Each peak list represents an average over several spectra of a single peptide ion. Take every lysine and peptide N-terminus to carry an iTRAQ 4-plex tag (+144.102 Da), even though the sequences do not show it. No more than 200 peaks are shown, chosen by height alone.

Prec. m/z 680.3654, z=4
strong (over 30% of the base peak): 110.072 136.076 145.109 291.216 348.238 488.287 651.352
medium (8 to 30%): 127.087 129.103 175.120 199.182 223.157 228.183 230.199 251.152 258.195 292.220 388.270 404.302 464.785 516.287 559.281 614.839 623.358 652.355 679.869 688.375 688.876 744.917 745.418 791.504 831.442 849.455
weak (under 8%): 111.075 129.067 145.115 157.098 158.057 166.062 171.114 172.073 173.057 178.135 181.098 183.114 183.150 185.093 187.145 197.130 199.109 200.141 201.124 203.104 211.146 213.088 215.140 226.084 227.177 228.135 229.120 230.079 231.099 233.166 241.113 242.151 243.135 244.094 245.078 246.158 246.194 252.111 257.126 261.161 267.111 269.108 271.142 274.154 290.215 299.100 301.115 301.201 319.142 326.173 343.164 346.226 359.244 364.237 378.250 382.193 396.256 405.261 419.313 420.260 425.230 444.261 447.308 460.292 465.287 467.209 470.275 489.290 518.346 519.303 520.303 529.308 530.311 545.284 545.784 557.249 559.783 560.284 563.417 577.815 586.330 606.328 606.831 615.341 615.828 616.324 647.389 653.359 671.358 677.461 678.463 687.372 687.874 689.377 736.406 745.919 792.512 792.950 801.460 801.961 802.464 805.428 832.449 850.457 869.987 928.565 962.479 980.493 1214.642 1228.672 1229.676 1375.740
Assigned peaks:
110.07 → imm. H
111.08 → imm. H 13C
136.08 → imm. Y
145.11 → intact tag
171.11 → PT-28 internal
172.07 → GN internal
181.10 → PT-18 internal
199.11 → PT internal
199.18 → LI-28 internal
203.10 → TE-28 internal
213.09 → TE-18 internal
223.16 → HL-28 internal
226.08 → NE-18 internal
227.18 → LI internal
230.20 → a1
231.10 → TE internal
233.17 → IF-28 internal
241.11 → MH-28 internal
244.09 → NE internal
251.15 → HL internal
252.11 → HN internal
258.20 → b1
261.16 → IF internal
267.11 → EH internal
269.11 → MH internal
291.22 → y1
292.22 → y1 13C
301.12 → GNE internal
319.14 → FGN internal
359.24 → b2
364.24 → HLI internal
382.19 → MHL internal
396.26 → y4^2
460.29 → a3
464.79 → y5^2
465.29 → y5^2 13C
467.21 → PTMH internal
470.28 → b3-18
488.29 → b3
489.29 → b3 13C
520.30 → y6-18^2
529.31 → y6^2
559.28 → b8^2
559.78 → b8^2 13C
560.28 → b8^2 13C2
563.42 → y2
577.82 → y7-17^2
586.33 → y7^2
606.33 → y8-17^2
606.83 → y8-17^2 13C
614.84 → y8^2
615.34 → y8^2 13C
615.83 → b9^2
616.32 → b9^2 13C
623.36 → a4
651.35 → b4
652.36 → b4 13C
653.36 → b4 13C2
677.46 → y3
678.46 → y3 13C
688.38 → y9^2
688.88 → y9^2 13C
689.38 → y9^2 13C2
736.41 → y10-17^2
744.92 → y10^2
745.42 → y10^2 13C
745.92 → y10^2 13C2
791.50 → y4
792.51 → y4 13C
792.95 → y11-17^2
801.46 → y11^2
801.96 → y11^2 13C
802.46 → y11^2 13C2
831.44 → b13^2
849.46 → b6
850.46 → b6 13C
869.99 → y12^2
928.57 → y5
962.48 → b7-18
980.49 → b7
1228.67 → y8
1229.68 → y8 13C
1375.74 → y9
Interpretation: ITEYPTMHLIFGNEHNNKK 99%
Theoretical neutral mass: 2717.4325 Da
Cleavages seen: 17 of 18

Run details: Source species: Plasmodium falciparum. Fragmentation method: HCD.